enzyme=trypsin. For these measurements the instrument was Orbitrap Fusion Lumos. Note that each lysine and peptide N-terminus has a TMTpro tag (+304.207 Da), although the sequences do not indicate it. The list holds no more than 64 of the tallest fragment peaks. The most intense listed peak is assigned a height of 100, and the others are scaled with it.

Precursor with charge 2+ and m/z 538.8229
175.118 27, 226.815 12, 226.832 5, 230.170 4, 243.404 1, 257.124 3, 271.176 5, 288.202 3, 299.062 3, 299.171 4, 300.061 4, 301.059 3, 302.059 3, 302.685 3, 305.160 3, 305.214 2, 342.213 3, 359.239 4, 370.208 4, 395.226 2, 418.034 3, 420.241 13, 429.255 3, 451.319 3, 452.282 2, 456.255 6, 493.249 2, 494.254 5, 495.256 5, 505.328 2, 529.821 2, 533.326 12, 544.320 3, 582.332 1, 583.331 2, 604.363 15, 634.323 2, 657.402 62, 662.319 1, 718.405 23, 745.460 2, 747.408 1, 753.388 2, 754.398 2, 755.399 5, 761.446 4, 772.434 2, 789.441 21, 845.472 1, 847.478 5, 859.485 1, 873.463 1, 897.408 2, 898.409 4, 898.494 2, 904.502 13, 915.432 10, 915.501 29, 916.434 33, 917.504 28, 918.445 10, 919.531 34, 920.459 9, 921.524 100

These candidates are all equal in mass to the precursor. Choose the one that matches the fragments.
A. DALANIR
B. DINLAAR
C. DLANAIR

The answer is C.

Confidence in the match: strong, 95%
Fragment matches: 175.118 [y1] | 257.124 [internal ANA] | 271.176 [y2-NH3] | 288.202 [y2] | 299.171 [internal LAN] | 305.214 [intact tag] | 342.213 [y3-NH3] | 359.239 [y3] | 370.208 [internal LANA] | 420.241 [b1] | 456.255 [y4-NH3] | 505.328 [a2] | 529.821 [parent-H2O++] | 533.326 [b2] | 544.320 [y5] | 604.363 [b3] | 657.402 [y6] | 718.405 [b4] | 761.446 [a5] | 789.441 [b5]